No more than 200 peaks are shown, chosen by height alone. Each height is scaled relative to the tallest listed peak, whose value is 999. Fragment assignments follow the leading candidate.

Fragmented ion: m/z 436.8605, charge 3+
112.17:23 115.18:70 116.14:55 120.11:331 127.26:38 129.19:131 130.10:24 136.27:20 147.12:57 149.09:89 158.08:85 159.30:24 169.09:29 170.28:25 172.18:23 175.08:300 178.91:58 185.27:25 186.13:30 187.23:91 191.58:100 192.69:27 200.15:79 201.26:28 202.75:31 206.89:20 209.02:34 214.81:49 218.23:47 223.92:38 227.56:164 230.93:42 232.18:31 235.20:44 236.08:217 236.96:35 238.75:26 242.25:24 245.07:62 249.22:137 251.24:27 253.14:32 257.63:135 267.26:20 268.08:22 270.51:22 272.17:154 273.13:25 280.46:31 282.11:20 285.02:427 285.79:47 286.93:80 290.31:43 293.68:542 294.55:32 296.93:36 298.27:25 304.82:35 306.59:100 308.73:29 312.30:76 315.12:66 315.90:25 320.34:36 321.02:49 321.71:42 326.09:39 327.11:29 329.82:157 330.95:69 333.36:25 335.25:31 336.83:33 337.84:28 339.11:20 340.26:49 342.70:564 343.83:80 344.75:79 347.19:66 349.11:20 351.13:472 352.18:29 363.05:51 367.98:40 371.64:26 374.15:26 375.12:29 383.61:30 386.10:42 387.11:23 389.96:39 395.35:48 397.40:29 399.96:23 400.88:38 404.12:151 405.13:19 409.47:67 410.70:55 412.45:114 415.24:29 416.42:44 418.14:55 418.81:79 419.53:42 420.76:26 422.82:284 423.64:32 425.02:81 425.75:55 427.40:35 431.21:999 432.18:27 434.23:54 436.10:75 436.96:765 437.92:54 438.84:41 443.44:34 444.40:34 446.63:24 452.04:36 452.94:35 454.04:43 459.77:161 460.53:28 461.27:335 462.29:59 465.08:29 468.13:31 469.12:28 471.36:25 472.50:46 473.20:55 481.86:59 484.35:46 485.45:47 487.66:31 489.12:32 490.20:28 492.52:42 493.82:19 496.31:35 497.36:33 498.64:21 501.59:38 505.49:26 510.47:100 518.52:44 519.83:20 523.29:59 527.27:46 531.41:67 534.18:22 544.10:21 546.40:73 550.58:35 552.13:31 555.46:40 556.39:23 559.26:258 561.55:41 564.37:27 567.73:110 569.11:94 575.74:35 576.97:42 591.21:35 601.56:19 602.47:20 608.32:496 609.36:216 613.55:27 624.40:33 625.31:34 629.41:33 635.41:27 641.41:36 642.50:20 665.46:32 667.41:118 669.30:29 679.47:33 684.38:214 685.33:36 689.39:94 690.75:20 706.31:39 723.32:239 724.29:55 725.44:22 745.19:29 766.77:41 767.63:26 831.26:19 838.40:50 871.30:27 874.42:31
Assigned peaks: 175.08 is y1 +R; 347.19 is y3 +GD; 404.12 is y4 +G; 461.27 is y5 +G; 608.32 is y6 +F; 723.32 is y7 +D; 200.15 is b1 +[+43.0058]-R; 236.08 is b3^2+ +RD; 293.68 is b4^2+ +D; 351.13 is b5^2+ +D; 425.02 is b6^2+ +F; 510.47 is b9^2+ +GGG; 567.73 is b10^2+ +D; 158.08 is y1-NH3; 272.17 is y2-H2O; 431.21 is p-H2O^3+; 120.11 is imm(F); 405.13 is y4 isotope; 462.29 is y5 isotope; 609.36 is y6 isotope; 724.29 is y7 isotope
Peptide: [+43.0058]-RRDDDFGGGDR
Assignment confidence: 0.90
Lower-ranked matches: n/a
Theoretical neutral mass: 1307.5603 Da
Intensity explained: 34%
Backbone bonds with an ion: 9 of 10
Protein: Small ribosomal subunit protein bS6 (rpsF, A9W8G4)
Taxon: Methylorubrum extorquens
Precursor neutral mass: 1307.560 Da
Residues whose order the peaks leave open: R2-D3

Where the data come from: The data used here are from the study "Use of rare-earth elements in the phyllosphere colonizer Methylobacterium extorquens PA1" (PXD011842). The specimen is from Methylorubrum extorquens PA1. Experimental condition: strain: PA1; material: bacterial cells. The protease used was trypsin. MS/MS on Orbitrap Fusion, fragmentation by HCD. Expect fragment mass errors of up to 0.5 m/z.